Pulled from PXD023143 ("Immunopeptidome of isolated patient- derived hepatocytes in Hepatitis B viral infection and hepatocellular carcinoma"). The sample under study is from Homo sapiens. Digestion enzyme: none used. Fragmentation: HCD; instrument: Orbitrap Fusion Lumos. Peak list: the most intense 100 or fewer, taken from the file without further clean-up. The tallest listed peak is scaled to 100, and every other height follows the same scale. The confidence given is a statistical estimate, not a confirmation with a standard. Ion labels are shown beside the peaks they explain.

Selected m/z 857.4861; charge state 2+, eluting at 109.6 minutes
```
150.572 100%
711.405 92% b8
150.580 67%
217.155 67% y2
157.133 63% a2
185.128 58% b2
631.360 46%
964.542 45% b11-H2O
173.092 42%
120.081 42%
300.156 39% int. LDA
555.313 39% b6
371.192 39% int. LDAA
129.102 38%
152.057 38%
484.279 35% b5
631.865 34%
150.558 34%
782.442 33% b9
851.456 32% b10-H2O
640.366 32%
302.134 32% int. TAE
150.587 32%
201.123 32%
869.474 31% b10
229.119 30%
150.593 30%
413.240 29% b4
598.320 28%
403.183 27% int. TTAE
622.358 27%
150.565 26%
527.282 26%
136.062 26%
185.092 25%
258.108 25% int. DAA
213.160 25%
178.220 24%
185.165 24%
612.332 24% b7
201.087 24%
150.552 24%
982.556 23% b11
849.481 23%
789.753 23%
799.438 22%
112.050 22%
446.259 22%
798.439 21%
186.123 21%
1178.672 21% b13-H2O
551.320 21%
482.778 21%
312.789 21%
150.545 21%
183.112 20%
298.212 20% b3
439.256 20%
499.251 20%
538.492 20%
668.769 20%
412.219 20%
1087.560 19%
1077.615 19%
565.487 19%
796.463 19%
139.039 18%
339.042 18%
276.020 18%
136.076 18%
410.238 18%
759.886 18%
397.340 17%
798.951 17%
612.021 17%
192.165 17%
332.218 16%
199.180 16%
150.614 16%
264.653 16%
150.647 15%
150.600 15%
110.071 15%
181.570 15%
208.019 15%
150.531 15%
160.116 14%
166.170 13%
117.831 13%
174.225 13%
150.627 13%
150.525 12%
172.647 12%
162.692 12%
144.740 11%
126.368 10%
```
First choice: ALLDAAGVASLLTTAEVV (confidence 0.99)
Modified residues: none
Calculated monoisotopic mass: 1712.9560 Da
Intensity explained: 31%
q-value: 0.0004
Measured neutral mass: 1712.958 Da
Order not fixed by the main ion series: A1-L2, L12-E16